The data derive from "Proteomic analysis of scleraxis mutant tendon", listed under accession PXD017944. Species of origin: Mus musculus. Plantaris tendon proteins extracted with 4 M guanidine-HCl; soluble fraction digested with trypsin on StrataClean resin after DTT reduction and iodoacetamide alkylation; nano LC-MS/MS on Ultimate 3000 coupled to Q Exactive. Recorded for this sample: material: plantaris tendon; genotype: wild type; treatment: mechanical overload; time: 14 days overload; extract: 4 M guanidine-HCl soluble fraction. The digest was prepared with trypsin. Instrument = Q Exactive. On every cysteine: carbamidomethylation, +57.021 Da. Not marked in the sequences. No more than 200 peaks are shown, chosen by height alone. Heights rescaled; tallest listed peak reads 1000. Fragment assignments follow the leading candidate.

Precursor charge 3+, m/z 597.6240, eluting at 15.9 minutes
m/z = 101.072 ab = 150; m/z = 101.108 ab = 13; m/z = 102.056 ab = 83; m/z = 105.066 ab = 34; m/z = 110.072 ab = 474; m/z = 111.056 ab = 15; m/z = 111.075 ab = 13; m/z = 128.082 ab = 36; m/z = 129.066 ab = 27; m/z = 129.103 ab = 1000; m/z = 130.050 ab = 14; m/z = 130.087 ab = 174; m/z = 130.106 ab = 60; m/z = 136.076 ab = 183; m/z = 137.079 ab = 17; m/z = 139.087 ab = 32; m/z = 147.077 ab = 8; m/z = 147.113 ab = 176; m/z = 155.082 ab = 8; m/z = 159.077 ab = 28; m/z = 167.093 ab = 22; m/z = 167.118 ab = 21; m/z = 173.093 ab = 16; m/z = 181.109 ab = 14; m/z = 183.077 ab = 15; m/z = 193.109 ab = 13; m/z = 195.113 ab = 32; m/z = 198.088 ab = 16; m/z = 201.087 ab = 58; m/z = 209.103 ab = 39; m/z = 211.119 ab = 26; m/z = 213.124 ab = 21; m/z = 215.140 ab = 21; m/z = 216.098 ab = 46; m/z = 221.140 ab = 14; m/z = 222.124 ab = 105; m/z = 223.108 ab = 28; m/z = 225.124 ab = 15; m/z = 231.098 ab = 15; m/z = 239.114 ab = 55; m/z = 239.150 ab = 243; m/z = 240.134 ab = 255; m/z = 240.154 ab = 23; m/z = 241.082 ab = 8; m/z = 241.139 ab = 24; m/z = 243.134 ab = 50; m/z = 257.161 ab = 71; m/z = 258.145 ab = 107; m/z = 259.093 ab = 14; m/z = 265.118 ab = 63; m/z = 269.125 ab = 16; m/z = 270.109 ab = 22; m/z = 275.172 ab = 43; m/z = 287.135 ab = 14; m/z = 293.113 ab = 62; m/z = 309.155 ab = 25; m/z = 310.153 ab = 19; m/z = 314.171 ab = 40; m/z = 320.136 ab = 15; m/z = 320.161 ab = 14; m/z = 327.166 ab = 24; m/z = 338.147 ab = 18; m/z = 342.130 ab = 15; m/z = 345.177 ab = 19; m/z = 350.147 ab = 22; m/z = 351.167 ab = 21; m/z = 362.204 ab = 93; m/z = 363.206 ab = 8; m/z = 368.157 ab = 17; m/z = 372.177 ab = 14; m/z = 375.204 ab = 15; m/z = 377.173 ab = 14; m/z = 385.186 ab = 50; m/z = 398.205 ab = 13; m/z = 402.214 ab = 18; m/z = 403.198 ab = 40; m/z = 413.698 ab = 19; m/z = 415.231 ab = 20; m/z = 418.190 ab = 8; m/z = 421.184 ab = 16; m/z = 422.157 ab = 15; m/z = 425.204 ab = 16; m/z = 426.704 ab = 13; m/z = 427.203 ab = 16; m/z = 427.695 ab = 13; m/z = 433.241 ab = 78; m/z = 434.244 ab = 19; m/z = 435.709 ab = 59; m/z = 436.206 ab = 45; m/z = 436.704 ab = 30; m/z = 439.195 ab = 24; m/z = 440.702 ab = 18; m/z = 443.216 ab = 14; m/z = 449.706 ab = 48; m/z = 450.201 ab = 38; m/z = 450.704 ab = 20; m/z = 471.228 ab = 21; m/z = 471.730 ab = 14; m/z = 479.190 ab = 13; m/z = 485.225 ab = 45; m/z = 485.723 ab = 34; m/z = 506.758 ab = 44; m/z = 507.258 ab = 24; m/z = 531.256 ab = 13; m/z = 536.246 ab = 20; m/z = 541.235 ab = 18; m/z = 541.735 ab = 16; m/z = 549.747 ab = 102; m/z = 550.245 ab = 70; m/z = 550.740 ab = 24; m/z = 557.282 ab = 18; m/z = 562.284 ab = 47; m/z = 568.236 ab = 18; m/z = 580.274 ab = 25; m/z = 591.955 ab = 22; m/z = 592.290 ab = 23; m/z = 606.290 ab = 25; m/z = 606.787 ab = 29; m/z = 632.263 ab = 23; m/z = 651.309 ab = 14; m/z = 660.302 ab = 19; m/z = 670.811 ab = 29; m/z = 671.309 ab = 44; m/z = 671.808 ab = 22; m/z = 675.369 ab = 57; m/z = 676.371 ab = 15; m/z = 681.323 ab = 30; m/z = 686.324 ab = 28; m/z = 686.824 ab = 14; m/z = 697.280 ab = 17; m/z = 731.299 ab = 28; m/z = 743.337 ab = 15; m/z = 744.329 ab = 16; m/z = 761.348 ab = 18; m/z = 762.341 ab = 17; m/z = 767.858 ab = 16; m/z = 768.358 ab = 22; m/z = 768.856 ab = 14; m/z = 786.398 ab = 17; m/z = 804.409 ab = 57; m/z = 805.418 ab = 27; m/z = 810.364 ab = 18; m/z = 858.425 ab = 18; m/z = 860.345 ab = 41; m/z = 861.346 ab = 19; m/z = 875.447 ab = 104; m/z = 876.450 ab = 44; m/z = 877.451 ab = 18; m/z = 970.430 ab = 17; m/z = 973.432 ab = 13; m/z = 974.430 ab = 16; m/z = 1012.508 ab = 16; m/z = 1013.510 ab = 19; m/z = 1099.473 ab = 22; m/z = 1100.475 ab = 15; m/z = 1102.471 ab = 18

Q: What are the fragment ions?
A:
| m/z | ion |
|---|---|
| 147.113 | y1 |
| 275.172 | y2 |
| 362.204 | y3 |
| 433.241 | y4 |
| 562.284 | y5 |
| 675.369 | y6 |
| 804.409 | y7 |
| 875.447 | y8 |
| 1012.508 | y9 |
| 506.758 | y9²⁺ |
| 557.282 | y10²⁺ |
| 686.324 | y12²⁺ |
| 767.858 | y13²⁺ |
| 257.161 | b2 |
| 129.103 | y1-H2O |
| 130.087 | y1-NH3 |
| 258.145 | y2-NH3 |
| 345.177 | y3-NH3 |
| 173.093 | y3-NH3²⁺ |
| 415.231 | y4-H2O |
| 786.398 | y7-H2O |
| 858.425 | y8-NH3 |
| 239.150 | b2-H2O |
| 240.134 | b2-NH3 |
| 402.214 | b3-H2O |
| 403.198 | b3-NH3 |
| 531.256 | b4-H2O |
| 660.302 | b5-H2O |
| 761.348 | b6-H2O |
| 449.706 | b7-H2O²⁺ |
| 450.201 | b7-NH3²⁺ |
| 970.430 | b8-NH3 |
| 485.225 | b8-H2O²⁺ |
| 1099.473 | b9-NH3 |
| 549.747 | b9-H2O²⁺ |
| 606.290 | b10-H2O²⁺ |
| 670.811 | b11-H2O²⁺ |
| 671.309 | b11-NH3²⁺ |
| 101.072 | a1 |
| 159.077 | int(AS) |
| 181.109 | int(HA-CO) |
| 183.077 | int(AE-H2O) |
| 198.088 | int(SQ-H2O) |
| 201.087 | int(AE) |
| 209.103 | int(HA) |
| 211.119 | int(TH-CO) |
| 215.140 | int(EL-CO) |
| 216.098 | int(SQ) |
| 225.124 | int(EL-H2O) |
| 231.098 | int(ET) |
| 239.114 | int(TH) |
| 241.082 | int(EE-H2O) |
| 243.134 | int(EL) |
| 259.093 | int(EE) |
| 265.118 | int(YE-CO) |
| 269.125 | int(ASQ-H2O) |
| 287.135 | int(ASQ) |
| 293.113 | int(YE) |
| 310.153 | int(THA) |
| 314.171 | int(AEL) |
| 320.136 | int(HAE-H2O) |
| 338.147 | int(HAE) |
| 350.147 | int(ETH-H2O) |
| 368.157 | int(ETH) |
| 372.177 | int(ELE) |
| 422.157 | int(YEE) |
| 439.195 | int(ETHA) |
| 443.216 | int(AELE) |
| 101.108 | imm K |
| 102.056 | imm E |
| 110.072 | imm H |
| 136.076 | imm Y |
| 111.075 | imm H 13C |
| 130.106 | y1-H2O 13C |
| 137.079 | imm Y 13C |
| 240.154 | b2-H2O 13C |
| 241.139 | b2-NH3 13C |
| 363.206 | y3 13C |
| 434.244 | y4 13C |
| 450.704 | b7-NH3²⁺ 13C |
| 485.723 | b8-H2O²⁺ 13C |
| 507.258 | y9²⁺ 13C |
| 550.245 | b9-H2O²⁺ 13C |
| 606.787 | b10-H2O²⁺ 13C |
| 671.808 | b11-NH3²⁺ 13C |
| 676.371 | y6 13C |
| 686.824 | y12²⁺ 13C |
| 768.358 | y13²⁺ 13C |
| 768.856 | y13²⁺ 13C2 |
| 805.418 | y7 13C |
| 876.450 | y8 13C |
| 877.451 | y8 13C2 |
| 1013.510 | y9 13C |
| 1100.475 | b9-NH3 13C |

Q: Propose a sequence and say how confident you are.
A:
* QKYEETHAELEASQK: 0.99

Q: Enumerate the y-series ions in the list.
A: y1, y2, y3, y4, y5, y6, y7, y8, y9, y10, y12 and y13.

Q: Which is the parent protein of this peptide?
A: Myosin-2 (Myh2, G3UW82), residues 1465 to 1479; the same sequence is also encoded elsewhere (other genes: 1).

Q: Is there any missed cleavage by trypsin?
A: 1 missed: after K2.